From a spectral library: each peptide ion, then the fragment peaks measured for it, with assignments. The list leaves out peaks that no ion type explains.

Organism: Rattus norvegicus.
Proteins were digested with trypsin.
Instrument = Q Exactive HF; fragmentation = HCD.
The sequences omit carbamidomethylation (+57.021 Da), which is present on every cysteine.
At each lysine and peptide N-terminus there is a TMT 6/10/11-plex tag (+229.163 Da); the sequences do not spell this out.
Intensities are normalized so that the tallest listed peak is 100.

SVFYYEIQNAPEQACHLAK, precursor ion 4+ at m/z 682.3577
(101.07 14) <Imm-Q>
(102.06 21) <Imm-E>
(110.07 17) <Imm-H>
(120.08 16) <Imm-F>
(136.08 100) <Imm-Y>
(230.17 30) <tag ion>
(242.15 11) <internal IQ>
(243.11 19) <internal QN>
(293.11 16) <internal YE>
(355.16 14) <internal PEQ>
(376.28 52) <y1>
(416.27 10) <b2>
(426.20 9) <internal APEQ>
(447.31 42) <y2>
(520.29 9) <y7-NH3 2+>
(560.40 35) <y3>
(563.34 45) <b3>
(641.84 82) <y9 2+>
(677.36 24) <y10 2+>
(697.46 22) <y4>
(726.40 92) <b4>
(734.38 23) <y11 2+>
(789.90 20) <y12-NH3 2+>
(857.48 26) <y5>
(889.47 46) <b5>
(928.52 16) <y6>
(990.52 13) <a6>
(1018.51 96) <b6>
(1131.59 14) <b7>
Conf.: 0.99